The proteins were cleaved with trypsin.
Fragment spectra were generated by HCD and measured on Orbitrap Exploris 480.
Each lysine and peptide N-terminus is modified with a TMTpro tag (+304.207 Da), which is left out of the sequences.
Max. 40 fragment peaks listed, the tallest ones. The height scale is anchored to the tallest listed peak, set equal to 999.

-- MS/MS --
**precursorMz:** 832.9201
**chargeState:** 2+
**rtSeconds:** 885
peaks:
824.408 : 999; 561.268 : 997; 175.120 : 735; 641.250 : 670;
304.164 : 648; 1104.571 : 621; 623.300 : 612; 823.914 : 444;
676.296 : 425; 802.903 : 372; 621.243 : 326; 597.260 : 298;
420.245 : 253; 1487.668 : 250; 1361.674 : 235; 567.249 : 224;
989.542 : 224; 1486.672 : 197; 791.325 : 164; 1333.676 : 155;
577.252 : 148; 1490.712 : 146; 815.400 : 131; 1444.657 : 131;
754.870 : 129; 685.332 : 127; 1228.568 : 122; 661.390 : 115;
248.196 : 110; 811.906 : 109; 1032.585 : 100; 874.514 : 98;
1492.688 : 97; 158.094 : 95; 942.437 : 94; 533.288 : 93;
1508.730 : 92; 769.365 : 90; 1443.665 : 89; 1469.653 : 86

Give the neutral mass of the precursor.
1663.826 Da, from (m/z − 1.00728) × 2.

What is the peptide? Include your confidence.
DLQGRDDAGEER
Estimated probability: 0.99

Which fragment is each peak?
175.120 -> y1 +R, 304.164 -> y2 +E, 561.268 -> y5 +AGE, 676.296 -> y6 +D, 791.325 -> y7 +D, 623.300 -> y11++, 420.245 -> b1 +D, 661.390 -> b3 +LQ, 874.514 -> b5 +GR, 989.542 -> b6 +D, 1104.571 -> b7 +D, 1361.674 -> b10 +AGE, 1490.712 -> b11 +E, 158.094 -> y1-NH3, 1228.568 -> y11-NH3, 1333.676 -> a10, 823.914 -> precursor-H2O++, 824.408 -> precursor-NH3++

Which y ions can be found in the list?
y1, y2, y5, y6, y7 and y11.

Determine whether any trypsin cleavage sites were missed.
It contains 1, located after R5.

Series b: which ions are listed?
b1, b3, b5, b6, b7, b10 and b11.

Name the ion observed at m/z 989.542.
You are looking at b6 at m/z 989.542, which corresponds to the first 6 residues (DLQGRD), charge 1+.